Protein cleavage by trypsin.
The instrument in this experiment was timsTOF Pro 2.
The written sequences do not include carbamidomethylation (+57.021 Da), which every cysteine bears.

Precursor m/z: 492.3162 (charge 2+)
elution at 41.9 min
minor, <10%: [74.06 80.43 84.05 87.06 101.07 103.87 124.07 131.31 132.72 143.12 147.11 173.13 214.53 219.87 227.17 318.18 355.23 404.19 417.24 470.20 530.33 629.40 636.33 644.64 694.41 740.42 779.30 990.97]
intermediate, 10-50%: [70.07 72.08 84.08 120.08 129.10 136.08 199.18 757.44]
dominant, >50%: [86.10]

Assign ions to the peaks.
m/z 72.08: immonium V
m/z 84.05: immonium Q-NH3
m/z 84.08: immonium K-NH3
m/z 86.10: immonium L/I
m/z 87.06: immonium N
m/z 101.07: immonium Q
m/z 129.10: y(1)-H2O
m/z 147.11: y(1)
m/z 199.18: a(2)
m/z 227.17: b(2)
m/z 318.18: y(3)
m/z 355.23: b(3)
m/z 417.24: y(4)
m/z 530.33: y(5)
m/z 629.40: y(6)
m/z 740.42: y(7)-NH3

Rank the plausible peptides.
IIQVLVGNK, probability 99%

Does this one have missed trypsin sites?
None.

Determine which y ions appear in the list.
y1, y3, y4, y5 and y6.

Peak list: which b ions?
b2 and b3.

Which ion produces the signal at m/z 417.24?
The ion y(4) gives the peak at m/z 417.24; it corresponds to the last 4 residues (VGNK), charge 1+.